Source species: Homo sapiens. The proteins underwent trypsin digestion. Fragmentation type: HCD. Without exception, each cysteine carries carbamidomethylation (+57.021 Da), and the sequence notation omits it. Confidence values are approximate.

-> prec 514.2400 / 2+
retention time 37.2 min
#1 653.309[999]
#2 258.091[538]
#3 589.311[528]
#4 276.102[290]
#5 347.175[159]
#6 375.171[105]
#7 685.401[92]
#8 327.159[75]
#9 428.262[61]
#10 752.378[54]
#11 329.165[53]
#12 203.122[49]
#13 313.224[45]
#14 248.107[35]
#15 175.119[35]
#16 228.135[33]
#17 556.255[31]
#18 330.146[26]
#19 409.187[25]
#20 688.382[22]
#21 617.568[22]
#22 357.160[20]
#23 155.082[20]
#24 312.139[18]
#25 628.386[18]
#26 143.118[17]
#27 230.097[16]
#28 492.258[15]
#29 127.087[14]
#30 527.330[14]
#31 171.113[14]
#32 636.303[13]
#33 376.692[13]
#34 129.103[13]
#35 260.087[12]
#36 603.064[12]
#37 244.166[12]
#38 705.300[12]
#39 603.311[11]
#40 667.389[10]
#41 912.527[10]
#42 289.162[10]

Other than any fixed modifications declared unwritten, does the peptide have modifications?
Yes, record oxidation on M8.

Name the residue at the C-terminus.
Arginine, written R.

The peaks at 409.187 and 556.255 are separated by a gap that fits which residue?
With a residue mass of 147.068, phenylalanine (F) matches the gap of 147.068.

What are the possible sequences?
GSMVPFSM[Oxidation]R
ID confidence: almost certain, 99%

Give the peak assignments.
175.119,y1
409.187,y3
556.255,y4
653.309,y5
327.159,y5++
752.378,y6
376.692,y6++
276.102,b3
375.171,b4
492.258,y4-CH4SO
589.311,y5-CH4SO
688.382,y6-CH4SO
258.091,b3-H2O
357.160,b4-H2O
248.107,a3
347.175,a4